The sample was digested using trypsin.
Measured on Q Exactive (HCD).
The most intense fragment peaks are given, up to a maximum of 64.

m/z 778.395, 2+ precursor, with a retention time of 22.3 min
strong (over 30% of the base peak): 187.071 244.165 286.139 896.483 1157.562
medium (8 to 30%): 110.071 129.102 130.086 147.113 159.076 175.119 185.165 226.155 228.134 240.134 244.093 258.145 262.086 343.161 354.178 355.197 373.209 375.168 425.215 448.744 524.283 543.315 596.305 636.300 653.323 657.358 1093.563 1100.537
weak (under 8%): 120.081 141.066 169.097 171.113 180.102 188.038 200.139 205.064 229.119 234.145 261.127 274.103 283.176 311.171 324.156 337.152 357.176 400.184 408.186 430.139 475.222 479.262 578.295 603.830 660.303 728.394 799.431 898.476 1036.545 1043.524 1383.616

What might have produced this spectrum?
1. GEVLGGM[Oxidation]PAANAVEPK - 0.99

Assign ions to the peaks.
129.102	y1-H2O
130.086	y1-NH3
147.113	y1
159.076	a2
169.097	PA internal
171.113	LG internal
187.071	b2
205.064	GM[Oxidation] internal
226.155	y2-H2O
228.134	LGG internal
229.119	EV internal
240.134	PAA internal
244.165	y2
258.145	a3
262.086	GGM[Oxidation] internal
286.139	b3
354.178	PAAN internal
355.197	y3-H2O
373.209	y3
375.168	LGGM[Oxidation] internal
425.215	PAANA internal
448.744	y9++
524.283	PAANAV internal
543.315	y5
596.305	b7-CH4SO
657.358	y6
660.303	b7
728.394	y7
799.431	y8
896.483	y9
1036.545	y11-CH4SO
1043.524	y10
1093.563	y12-CH4SO
1100.537	y11
1157.562	y12

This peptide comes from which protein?
Small ribosomal subunit protein uS3 (rpsC, B6EPT1), residues 205 to 220.